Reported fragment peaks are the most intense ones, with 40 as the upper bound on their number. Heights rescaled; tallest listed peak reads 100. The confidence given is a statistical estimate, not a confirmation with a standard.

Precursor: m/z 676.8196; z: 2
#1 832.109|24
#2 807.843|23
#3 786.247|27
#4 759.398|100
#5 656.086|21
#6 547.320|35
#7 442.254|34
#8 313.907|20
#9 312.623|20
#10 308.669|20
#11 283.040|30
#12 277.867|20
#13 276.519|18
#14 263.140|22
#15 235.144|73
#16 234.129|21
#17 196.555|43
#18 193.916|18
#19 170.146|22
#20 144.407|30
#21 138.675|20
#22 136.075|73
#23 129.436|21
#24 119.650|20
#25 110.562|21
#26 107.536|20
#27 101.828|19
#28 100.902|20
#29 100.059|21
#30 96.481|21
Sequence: VYESDPDASTLR
P(correct): 0.90
Share of listed intensity explained: 35%; Bonds covered: 3 of 11; Organism: Sparus aurata; Order not fixed by the main ion series: V1-Y2, E3-D5, P6-D7, A8-R12
Matched peaks: 547.320 y5 | 759.398 y7 | 263.140 b2 | 235.144 a2 | 136.075 immonium Y

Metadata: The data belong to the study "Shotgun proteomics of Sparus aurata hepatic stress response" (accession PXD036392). Species of origin: Sparus aurata. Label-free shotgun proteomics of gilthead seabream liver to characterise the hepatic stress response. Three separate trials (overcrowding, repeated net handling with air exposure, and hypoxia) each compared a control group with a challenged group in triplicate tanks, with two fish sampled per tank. The sample: material: liver; trial: net handling; time: 45 days. Protease: trypsin. Tandem mass spectra were obtained on Q Exactive.